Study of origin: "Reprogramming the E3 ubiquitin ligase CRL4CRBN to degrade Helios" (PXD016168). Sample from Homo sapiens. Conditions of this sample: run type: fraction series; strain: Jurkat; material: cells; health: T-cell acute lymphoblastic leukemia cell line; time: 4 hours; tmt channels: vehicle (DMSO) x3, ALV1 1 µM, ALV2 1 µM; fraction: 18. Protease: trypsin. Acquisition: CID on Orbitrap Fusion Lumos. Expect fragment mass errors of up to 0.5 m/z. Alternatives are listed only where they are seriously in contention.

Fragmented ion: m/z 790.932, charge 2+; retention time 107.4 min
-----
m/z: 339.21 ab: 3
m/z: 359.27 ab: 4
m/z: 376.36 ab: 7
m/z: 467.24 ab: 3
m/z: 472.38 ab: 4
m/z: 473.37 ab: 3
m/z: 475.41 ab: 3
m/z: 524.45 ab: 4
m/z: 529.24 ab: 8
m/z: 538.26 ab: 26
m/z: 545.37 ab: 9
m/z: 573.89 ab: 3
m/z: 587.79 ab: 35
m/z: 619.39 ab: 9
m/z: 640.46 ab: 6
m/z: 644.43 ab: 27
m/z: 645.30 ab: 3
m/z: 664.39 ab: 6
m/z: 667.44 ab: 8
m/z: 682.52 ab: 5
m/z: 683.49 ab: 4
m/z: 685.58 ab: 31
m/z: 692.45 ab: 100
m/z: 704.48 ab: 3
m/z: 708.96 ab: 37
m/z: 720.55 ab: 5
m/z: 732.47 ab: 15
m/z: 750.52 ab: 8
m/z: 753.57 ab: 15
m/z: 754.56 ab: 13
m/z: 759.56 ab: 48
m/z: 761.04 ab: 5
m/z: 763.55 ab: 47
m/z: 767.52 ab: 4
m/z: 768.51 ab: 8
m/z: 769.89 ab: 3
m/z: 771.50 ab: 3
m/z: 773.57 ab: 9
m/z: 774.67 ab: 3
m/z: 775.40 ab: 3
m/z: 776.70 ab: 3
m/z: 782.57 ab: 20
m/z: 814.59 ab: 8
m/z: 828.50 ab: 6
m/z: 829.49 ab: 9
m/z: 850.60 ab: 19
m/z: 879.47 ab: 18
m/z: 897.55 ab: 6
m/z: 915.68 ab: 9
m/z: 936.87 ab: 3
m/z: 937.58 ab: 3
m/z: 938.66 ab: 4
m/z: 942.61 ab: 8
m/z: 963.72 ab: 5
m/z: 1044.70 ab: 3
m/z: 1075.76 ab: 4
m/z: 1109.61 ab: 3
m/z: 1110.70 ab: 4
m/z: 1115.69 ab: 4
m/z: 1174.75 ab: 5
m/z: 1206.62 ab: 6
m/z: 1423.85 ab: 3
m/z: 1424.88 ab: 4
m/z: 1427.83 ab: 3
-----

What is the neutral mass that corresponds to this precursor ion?
Neutral mass: 1579.849 Da; formula: (m/z − 1.00728) × 2.

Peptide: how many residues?
A total of 12 residues.

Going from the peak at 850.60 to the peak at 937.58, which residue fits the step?
The distance between the peaks is 86.98, which fits the residue mass of serine (S), 87.03.

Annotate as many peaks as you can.
644.43 is y5; 828.50 is y7 +PS; 1109.61 is y10 +PIA; 359.27 is b1 +[TMT6plex]-E; 472.38 is b2 +L; 682.52 is b4 +PI; 753.57 is b5 +A; 850.60 is b6 +P; 937.58 is b7 +S; 538.26 is b8^2+ +H; 587.79 is b9^2+ +V; 664.39 is b4-18; 645.30 is y5 M+1

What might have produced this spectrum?
[TMT6plex]-ELPIAPSHVIEM[Oxidation] (probable, 95%)

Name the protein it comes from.
RNA-binding protein 33 (RBM33, Q96EV2), residues 710 to 721.

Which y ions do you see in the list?
y5, y7 and y10.